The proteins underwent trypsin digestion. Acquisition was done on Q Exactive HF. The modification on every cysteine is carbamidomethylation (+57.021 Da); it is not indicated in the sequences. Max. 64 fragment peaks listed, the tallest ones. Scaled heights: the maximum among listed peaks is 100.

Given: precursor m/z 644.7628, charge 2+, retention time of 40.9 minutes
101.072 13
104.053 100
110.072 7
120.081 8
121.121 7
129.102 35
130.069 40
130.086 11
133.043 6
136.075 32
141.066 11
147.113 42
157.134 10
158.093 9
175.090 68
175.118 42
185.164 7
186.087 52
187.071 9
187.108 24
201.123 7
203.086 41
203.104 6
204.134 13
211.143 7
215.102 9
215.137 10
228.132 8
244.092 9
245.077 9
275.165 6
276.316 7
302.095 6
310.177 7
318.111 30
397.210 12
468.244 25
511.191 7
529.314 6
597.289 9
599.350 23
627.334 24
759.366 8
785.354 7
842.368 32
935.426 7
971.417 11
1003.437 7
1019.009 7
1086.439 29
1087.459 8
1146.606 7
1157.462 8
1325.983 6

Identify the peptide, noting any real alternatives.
{"MADEGGMEASYK": 0.99}

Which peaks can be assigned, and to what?
- immonium M, 104.053
- y1-H2O, 129.102
- y1-NH3, 130.086
- immonium Y, 136.075
- y1, 147.113
- a2, 175.090
- AD internal, 187.071
- b2, 203.086
- EGG internal, 244.092
- DE internal, 245.077
- DEG internal, 302.095
- y2, 310.177
- b3, 318.111
- y3, 397.210
- y4, 468.244
- y5, 597.289
- y7, 785.354
- y8, 842.368
- y9, 971.417
- y10, 1086.439
- y10 13C, 1087.459
- y11, 1157.462

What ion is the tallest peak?
mz=104.053; ion=immonium M; description=the immonium ion of methionine

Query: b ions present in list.
b2 and b3.

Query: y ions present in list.
y1, y2, y3, y4, y5, y7, y8, y9, y10 and y11.